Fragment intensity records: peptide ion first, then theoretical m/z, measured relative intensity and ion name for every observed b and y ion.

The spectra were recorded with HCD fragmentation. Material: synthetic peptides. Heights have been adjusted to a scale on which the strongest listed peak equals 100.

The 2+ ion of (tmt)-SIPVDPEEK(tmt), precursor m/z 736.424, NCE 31
317.202 = 15 "b1"
376.276 = 7 "y1"
430.286 = 45 "b2"
505.318 = 6 "y2"
521.785 = 4 "y7++"
527.339 = 1 "b3"
578.327 = 2 "y8++"
626.407 = 4 "b4"
634.361 = 1 "y3"
731.414 = 100 "y4"
741.434 = 70 "b5"
846.441 = 6 "y5"
945.509 = 1 "y6"
967.530 = 3 "b7"
1042.562 = 44 "y7"
1096.572 = 3 "b8"
1155.646 = 3 "y8"

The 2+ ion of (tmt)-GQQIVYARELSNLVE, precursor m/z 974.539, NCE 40
148.060 = 11 "y1"
247.129 = 11 "y2"
287.192 = 51 "b1"
415.250 = 54 "b2"
543.309 = 100 "b3"
573.335 = 18 "b8++"
637.856 = 12 "b9++"
656.393 = 81 "b4"
694.398 = 4 "b10++"
737.914 = 12 "b11++"
755.461 = 93 "b5"
794.936 = 77 "b12++"
851.478 = 13 "b13++"
901.012 = 4 "b14++"
918.525 = 34 "b6"
959.516 = 7 "y8"
989.562 = 19 "b7"
1030.553 = 11 "y9"
1193.616 = 13 "y10"
1292.684 = 13 "y11"
1405.769 = 13 "y12"
1533.827 = 4 "y13"

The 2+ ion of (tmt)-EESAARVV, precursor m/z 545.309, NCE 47
118.086 = 7 "y1"
217.155 = 14 "y2"
359.213 = 33 "b1"
437.235 = 26 "b6++"
444.293 = 5 "y4"
488.255 = 35 "b2"
515.330 = 8 "y5"
575.287 = 69 "b3"
602.362 = 31 "y6"
646.325 = 100 "b4"
717.362 = 46 "b5"
731.405 = 27 "y7"

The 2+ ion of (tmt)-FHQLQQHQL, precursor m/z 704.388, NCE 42
132.102 = 6 "y1"
260.160 = 6 "y2"
377.239 = 58 "b1"
378.224 = 32 "b4++"
397.219 = 18 "y3"
442.253 = 31 "b5++"
506.282 = 9 "b6++"
514.298 = 94 "b2"
525.278 = 2 "y4"
574.812 = 3 "b7++"
642.356 = 100 "b3"
755.440 = 46 "b4"
883.499 = 38 "b5"
1011.557 = 16 "b6"

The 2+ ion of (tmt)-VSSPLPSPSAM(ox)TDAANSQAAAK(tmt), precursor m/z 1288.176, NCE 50
329.239 = 100 "b1"
376.276 = 51 "y1"
416.271 = 94 "b2"
447.313 = 37 "y2"
503.303 = 85 "b3"
518.350 = 28 "y3"
589.387 = 19 "y4"
600.355 = 9 "b4"
713.440 = 36 "b5"
717.446 = 7 "y5"
804.478 = 8 "y6"
897.524 = 6 "b7"
918.521 = 5 "y7"
989.558 = 4 "y8"
1060.595 = 4 "y9"
1175.622 = 4 "y10"

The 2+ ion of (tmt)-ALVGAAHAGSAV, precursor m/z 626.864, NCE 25
189.123 = 2 "y2"
276.155 = 1 "y3"
301.207 = 5 "b1"
404.214 = 15 "y5"
414.291 = 5 "b2"
425.261 = 66 "b7++"
460.779 = 84 "b8++"
489.290 = 50 "b9++"
513.360 = 7 "b3"
532.806 = 92 "b10++"
541.273 = 15 "y6"
568.325 = 100 "b11++"
570.381 = 2 "b4"
612.310 = 4 "y7"
641.418 = 11 "b5"
712.456 = 33 "b6"
740.369 = 4 "y9"
839.437 = 3 "y10"
849.514 = 18 "b7"
920.552 = 1 "b8"
952.521 = 2 "y11"

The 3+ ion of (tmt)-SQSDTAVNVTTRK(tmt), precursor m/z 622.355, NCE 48
266.692 = 3 "y2++"
317.202 = 45 "b1"
367.740 = 4 "y4++"
376.276 = 78 "y1"
417.274 = 17 "y5++"
445.261 = 36 "b2"
474.295 = 2 "y6++"
532.293 = 17 "b3"
532.377 = 5 "y2"
559.348 = 4 "y8++"
609.872 = 11 "y9++"
633.424 = 6 "y3"
647.320 = 100 "b4"
734.472 = 8 "y4"
748.367 = 57 "b5"
819.405 = 58 "b6"
833.541 = 2 "y5"
918.473 = 13 "b7"
947.584 = 12 "y6"
1032.516 = 11 "b8"
1046.652 = 7 "y7"
1117.689 = 4 "y8"
1218.737 = 3 "y9"

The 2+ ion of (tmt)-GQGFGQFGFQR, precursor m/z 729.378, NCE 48
175.119 = 100 "y1"
287.192 = 65 "b1"
303.178 = 13 "y2"
415.250 = 51 "b2"
450.246 = 7 "y3"
472.272 = 88 "b3"
507.267 = 18 "y4"
619.340 = 65 "b4"
654.336 = 13 "y5"
676.362 = 49 "b5"
804.420 = 56 "b6"
839.416 = 9 "y7"
951.489 = 9 "b7"
986.484 = 4 "y8"
1008.510 = 11 "b8"
1043.506 = 8 "y9"